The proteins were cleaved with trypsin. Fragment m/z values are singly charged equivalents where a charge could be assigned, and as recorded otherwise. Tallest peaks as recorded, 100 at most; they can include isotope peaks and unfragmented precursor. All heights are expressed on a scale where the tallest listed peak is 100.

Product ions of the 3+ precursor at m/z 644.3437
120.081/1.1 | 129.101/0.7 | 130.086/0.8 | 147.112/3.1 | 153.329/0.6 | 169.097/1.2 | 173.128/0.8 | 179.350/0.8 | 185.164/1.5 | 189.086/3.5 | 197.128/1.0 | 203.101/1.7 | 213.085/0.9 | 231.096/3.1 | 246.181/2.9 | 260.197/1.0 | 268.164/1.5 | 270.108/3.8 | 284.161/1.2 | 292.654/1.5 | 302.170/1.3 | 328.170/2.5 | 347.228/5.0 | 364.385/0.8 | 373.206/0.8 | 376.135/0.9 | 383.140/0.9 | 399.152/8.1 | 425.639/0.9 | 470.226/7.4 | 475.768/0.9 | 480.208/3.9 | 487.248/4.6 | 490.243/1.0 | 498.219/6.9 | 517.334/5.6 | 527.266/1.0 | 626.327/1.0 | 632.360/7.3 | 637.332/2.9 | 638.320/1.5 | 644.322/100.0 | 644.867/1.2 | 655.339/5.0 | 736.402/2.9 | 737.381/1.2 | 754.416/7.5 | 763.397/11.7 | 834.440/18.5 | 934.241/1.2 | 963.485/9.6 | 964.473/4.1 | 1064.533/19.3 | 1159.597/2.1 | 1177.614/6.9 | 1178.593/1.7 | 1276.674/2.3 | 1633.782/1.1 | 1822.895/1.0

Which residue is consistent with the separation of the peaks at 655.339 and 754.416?
The difference is 99.077, which corresponds to valine (V), residue mass 99.068.

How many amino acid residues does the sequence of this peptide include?
Residue count: 19.

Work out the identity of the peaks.
mz,ion
147.112,y1 +K
260.197,y2 +I
347.228,y3 +S
517.334,y5 +GL
632.360,y6 +D
763.397,y7 +M
834.440,y8 +A
963.485,y9 +E
1064.533,y10 +T
1177.614,y11 +L
1276.674,y12 +V
189.086,b2 +TS
302.170,b3 +I
373.206,b4 +A
487.248,b5 +N
655.339,b7 +PA
754.416,b8 +V
129.101,y1-H2O
130.086,y1-NH3
1159.597,y11-H2O
284.161,b3-H2O
470.226,b5-NH3
637.332,b7-H2O
638.320,b7-NH3
736.402,b8-H2O
737.381,b8-NH3
169.097,internal-PA
203.101,internal-TE-CO
213.085,internal-TE-H2O
231.096,internal-TE
268.164,internal-PAV

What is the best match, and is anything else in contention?
TSIANPAVLTEAMDGLSIK
Chance of being right: 0.99

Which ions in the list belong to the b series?
b2, b3, b4, b5, b7 and b8.

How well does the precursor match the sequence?
m/z (calc) = 644.3433; error = +0.6 ppm.

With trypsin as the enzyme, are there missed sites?
Zero.

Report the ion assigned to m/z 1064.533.
The peak at m/z 1064.533 is the ion y10, which here means the last 10 residues (TEAMDGLSIK), charge 1+.